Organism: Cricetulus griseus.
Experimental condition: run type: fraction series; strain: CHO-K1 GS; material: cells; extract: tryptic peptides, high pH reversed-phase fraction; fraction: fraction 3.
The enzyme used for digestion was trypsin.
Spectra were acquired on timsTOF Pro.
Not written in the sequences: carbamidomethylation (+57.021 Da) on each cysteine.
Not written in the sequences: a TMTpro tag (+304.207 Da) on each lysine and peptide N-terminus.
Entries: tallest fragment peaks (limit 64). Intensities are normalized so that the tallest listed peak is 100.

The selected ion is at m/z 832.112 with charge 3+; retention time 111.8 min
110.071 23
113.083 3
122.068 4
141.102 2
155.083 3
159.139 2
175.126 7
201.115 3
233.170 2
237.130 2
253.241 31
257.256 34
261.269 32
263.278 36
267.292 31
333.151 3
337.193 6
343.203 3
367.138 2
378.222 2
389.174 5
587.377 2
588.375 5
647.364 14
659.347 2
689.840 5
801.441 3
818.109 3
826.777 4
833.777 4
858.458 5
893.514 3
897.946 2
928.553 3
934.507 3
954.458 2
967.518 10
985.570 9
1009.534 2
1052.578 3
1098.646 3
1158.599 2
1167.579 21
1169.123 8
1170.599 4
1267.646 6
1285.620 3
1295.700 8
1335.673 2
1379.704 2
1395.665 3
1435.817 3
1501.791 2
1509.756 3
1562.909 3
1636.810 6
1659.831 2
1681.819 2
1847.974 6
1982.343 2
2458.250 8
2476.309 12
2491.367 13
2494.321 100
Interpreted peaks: 110.07: imm(H), 647.36: b4, 689.84: b12-H2O^2+, 801.44: b6, 858.46: b7, 897.95: b16^2+, 928.55: y8, 985.57: y9, 1098.65: y10, 1167.58: b10, 1509.76: b13, 1681.82: b15, 1847.97: y18, 2494.32: parent
Putative peptide: SSPAPGGHGDQTLGDLLLTPTR
Certainty: 90%
Mods: only the fixed ones
Formula: C101[13C]7H177N29[15N]2O36
Bond coverage: 9 of 21
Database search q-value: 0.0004
Neutral mass: 2493.314 Da